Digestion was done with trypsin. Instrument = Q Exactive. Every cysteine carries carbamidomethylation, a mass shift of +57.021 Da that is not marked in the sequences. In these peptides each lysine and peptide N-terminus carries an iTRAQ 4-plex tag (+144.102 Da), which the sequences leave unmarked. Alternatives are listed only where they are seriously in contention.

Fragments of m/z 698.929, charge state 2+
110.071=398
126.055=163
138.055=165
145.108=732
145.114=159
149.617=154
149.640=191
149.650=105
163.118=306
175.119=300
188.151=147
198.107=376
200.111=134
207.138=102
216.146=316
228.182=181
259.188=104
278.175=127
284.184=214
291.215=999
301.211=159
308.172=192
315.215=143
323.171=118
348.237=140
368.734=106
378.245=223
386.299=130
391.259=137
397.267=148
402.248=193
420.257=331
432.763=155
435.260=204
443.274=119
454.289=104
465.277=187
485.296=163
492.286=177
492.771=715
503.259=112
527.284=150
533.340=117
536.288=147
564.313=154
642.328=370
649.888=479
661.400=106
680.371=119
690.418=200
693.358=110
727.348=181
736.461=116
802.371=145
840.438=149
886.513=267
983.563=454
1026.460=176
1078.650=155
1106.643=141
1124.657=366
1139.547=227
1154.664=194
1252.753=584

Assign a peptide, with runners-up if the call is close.
RLPPQQIEK (prob. 0.99)

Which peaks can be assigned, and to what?
y1+ at 291.215, whole tag at 145.108, y7+ at 983.563, y2+ at 420.257, y6+ at 886.513, prec-NH3++ at 690.418, y2-H2O+ at 402.248, y7++ at 492.286, b1+ at 301.211, a8+ at 1078.650, b6++ at 432.763, internal PPQQI at 564.313, b2-NH3+ at 397.267, b8+ at 1106.643, a2+ at 386.299, internal PPQ at 323.171, y3+ at 533.340, b5+ at 736.461, internal PPQQIE at 693.358, b5++ at 368.734, y4+ at 661.400

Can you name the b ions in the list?
b1, b5, b6 and b8.